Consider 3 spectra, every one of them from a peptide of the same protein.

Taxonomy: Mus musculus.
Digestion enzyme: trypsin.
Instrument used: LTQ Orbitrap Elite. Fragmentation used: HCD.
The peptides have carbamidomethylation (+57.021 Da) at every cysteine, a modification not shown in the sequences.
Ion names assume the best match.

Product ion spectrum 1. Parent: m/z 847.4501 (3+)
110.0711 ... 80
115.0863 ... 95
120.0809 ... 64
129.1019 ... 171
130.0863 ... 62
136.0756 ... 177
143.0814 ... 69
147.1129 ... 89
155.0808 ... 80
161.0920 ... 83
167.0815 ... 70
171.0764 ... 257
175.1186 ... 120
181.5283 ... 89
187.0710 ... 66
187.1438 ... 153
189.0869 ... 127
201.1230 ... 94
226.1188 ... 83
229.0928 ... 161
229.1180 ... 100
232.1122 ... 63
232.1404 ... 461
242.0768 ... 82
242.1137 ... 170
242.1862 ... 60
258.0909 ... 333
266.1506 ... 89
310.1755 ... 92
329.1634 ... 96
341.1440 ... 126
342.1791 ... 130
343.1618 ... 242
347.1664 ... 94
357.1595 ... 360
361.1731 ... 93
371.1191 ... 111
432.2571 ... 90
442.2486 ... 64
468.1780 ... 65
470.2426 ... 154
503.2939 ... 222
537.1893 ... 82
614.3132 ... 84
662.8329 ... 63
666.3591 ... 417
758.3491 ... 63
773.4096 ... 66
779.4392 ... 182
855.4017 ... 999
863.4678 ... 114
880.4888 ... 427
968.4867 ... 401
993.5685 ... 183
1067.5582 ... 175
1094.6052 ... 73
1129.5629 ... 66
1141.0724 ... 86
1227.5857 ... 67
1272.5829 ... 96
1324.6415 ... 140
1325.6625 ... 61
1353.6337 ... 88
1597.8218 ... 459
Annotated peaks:
136.0756: imm Y
161.0920: a2
171.0764: b2-H2O
175.1186: y1
189.0869: b2
226.1188: int. PGA
232.1404: y2
242.1137: b3-H2O
341.1440: int. PGAD
342.1791: int. INN
343.1618: b4-H2O
361.1731: b4
432.2571: y4
503.2939: y5
666.3591: y6
779.4392: y7
863.4678: y16 2+
880.4888: y8
993.5685: y9
1597.8218: y15
Assignment: STATINNIKPGADYTITLYAVTGR
Conf.: confident, 99%
Other candidates: nothing close

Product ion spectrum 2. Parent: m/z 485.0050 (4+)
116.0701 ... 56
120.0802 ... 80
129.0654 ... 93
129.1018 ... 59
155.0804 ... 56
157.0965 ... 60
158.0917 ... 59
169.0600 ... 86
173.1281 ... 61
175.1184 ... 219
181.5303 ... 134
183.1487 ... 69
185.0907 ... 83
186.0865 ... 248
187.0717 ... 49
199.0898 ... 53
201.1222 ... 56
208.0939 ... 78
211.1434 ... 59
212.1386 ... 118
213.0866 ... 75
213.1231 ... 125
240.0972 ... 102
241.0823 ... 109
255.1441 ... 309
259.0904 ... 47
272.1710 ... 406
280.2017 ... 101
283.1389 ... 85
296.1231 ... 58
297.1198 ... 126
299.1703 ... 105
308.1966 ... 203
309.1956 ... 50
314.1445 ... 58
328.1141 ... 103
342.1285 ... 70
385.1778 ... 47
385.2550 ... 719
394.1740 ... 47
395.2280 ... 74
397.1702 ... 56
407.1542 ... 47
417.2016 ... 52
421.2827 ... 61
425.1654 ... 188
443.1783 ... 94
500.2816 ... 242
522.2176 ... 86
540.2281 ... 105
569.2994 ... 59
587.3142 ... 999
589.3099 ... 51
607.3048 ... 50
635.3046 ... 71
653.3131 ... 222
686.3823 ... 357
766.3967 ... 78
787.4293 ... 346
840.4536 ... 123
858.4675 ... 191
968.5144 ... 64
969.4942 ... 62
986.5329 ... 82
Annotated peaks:
157.0965: int. SP-CO
158.0917: y1-NH3
173.1281: int. TV-CO
175.1184: y1
183.1487: int. PL-CO
185.0907: int. SP
186.0865: int. GQ
201.1222: int. TV
211.1434: int. PL
241.0823: b2-H2O
255.1441: y2-NH3
259.0904: b2
272.1710: y2
299.1703: int. IGQ
308.1966: int. PPL
314.1445: int. GQQ
328.1141: b3-H2O
385.2550: y3
395.2280: int. SPPL
421.2827: int. PPLI
425.1654: b4-H2O
443.1783: b4
500.2816: y4
522.2176: b5-H2O
540.2281: b5
569.2994: y5-H2O
587.3142: y5
635.3046: b6-H2O
653.3131: b6
686.3823: y6
766.3967: b7
787.4293: y7
840.4536: y8-H2O
858.4675: y8
968.5144: y9-H2O
969.4942: y9-NH3
986.5329: y9
Assignment: EESPPLIGQQATVSDIPR
Conf.: confident, 99%
Other candidates: nothing close

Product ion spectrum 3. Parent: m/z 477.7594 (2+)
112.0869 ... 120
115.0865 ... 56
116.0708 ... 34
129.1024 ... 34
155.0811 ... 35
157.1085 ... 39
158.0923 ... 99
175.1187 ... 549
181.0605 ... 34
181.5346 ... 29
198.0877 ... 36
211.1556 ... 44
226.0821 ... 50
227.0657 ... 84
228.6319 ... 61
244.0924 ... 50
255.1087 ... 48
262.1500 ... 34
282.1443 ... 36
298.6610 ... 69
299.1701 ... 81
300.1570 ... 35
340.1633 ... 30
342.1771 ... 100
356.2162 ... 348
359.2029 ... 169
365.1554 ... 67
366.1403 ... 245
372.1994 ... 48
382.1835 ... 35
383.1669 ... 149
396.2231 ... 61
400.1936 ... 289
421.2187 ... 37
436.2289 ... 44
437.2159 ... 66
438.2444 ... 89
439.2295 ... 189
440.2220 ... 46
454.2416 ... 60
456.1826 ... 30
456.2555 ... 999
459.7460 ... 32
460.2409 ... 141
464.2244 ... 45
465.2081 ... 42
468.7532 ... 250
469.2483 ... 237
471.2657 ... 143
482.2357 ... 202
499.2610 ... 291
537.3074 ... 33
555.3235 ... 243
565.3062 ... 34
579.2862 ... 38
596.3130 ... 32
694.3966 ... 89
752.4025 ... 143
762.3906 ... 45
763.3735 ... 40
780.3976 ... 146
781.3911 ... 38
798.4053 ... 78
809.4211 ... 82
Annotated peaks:
112.0869: imm R-NH3
157.1085: y1-H2O
158.0923: y1-NH3
175.1187: y1
226.0821: b2-H2O
227.0657: b2-NH3
228.6319: y4 2+
244.0924: b2
262.1500: y2
282.1443: int. PPS
298.6610: b5 2+
342.1771: y3-NH3
356.2162: y6 2+
359.2029: y3
372.1994: a3
382.1835: b3-H2O
383.1669: b3-NH3
400.1936: b3
438.2444: y4-H2O
439.2295: y4-NH3
456.2555: y4
468.7532: precursor-H2O 2+
469.2483: precursor-NH3 2+
471.2657: a4
482.2357: b4-NH3
499.2610: b4
537.3074: y5-H2O
555.3235: y5
579.2862: b5-NH3
596.3130: b5
694.3966: y6-NH3
752.4025: a7
762.3906: b7-H2O
763.3735: b7-NH3
780.3976: b7
809.4211: y7-NH3
Assignment: QDRVPPSR
Conf.: confident, 99%
Other candidates: nothing close

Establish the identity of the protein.
Fibronectin (Fn1, P11276).